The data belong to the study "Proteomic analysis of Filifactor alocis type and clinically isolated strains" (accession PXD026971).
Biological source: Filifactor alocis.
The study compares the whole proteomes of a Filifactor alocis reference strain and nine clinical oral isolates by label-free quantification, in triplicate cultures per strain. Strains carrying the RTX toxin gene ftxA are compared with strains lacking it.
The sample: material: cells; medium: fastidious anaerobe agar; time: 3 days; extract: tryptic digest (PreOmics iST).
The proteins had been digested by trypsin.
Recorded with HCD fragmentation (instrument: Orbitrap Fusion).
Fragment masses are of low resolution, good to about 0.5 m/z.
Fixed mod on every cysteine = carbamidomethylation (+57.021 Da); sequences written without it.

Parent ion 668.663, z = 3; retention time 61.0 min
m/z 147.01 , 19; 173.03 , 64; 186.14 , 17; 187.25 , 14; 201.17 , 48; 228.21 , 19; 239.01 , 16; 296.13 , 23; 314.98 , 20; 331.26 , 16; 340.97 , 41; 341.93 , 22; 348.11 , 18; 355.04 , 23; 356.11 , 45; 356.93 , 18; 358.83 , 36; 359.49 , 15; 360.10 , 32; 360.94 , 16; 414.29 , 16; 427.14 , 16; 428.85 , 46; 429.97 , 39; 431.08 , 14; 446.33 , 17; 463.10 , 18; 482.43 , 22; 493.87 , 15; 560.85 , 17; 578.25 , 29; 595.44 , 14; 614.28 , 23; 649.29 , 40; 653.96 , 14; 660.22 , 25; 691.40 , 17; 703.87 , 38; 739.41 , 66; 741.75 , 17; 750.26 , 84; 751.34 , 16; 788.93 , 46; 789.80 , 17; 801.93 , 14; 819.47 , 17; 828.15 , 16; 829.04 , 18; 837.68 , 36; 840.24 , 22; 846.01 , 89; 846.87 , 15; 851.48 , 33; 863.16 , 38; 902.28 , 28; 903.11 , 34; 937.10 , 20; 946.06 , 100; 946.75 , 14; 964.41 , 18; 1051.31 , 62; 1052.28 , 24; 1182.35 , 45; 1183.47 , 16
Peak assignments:
147.01 y1+
348.11 y3+
463.10 y4+
578.25 y5+
649.29 y6+
750.26 y7+
863.16 y8+
964.41 y9+
1051.31 y10+
1182.35 y11+
660.22 y12++
703.87 y13++
739.41 y14++
788.93 y15++
846.01 y16++
902.28 y17++
946.06 y18++
201.17 b2+
829.04 b16++
296.13 b3-H2O+
173.03 a2+
751.34 y7+ M+1
1052.28 y10+ M+1
1183.47 y11+ M+1
Plausible peptides:
  LSINVASHMSTLTADDSNK (prob. 0.99)
Theoretical neutral mass: 2002.9630 Da
Intensity explained: 53%
Cleavages seen: 17 of 18
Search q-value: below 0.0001
From protein: Translation initiation factor IF-2 (infB, D6GRX2)
Protein's organism: Filifactor alocis
Observed mass: 2002.967 Da